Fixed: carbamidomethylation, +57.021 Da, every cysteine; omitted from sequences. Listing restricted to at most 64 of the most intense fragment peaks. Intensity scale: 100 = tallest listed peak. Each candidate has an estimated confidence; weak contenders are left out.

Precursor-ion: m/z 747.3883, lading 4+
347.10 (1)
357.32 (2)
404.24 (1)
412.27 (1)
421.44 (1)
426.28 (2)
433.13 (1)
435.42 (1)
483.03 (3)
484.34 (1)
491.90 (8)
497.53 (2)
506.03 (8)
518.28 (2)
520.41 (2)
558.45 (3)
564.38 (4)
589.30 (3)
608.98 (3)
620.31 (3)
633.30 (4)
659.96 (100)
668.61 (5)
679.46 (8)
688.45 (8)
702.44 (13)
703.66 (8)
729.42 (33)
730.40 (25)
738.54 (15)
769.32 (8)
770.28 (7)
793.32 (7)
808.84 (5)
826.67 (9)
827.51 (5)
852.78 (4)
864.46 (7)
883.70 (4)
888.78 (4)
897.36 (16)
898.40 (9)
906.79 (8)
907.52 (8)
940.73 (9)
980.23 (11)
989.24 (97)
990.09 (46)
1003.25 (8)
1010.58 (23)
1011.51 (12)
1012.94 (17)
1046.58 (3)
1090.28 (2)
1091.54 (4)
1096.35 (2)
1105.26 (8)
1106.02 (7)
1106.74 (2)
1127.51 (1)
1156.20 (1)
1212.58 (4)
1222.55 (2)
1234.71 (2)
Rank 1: (fo)-KFETLSYLPDLTDSELAKEVDYLIR - 45%; else K(fo)FETLSYLPDLTDSELAKEVDYLIR - 20%; else KFETLS(fo)YLPDLTDSELAKEVDYLIR - 10%; else KFET(fo)LSYLPDLTDSELAKEVDYLIR - 5%; else none of these - 20%
Annotated peaks (best match): {"y4": 564.38, "y5": 679.46, "y7": 907.52, "y9": 1106.74, "y14 2+": 826.67, "y16 2+": 940.73, "y17 2+": 989.24, "y17 3+": 659.96, "b7": 897.36, "b8": 1010.58, "b11 2+": 668.61, "b19 2+": 1105.26, "y17-H2O 2+": 980.23, "b7 M+1": 898.40, "b8 M+1": 1011.51}

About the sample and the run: The sample under study is from Arabidopsis thaliana. Proteolysis: trypsin. Acquired on LTQ Orbitrap Velos. Fragment masses are of low resolution, good to about 0.5 m/z.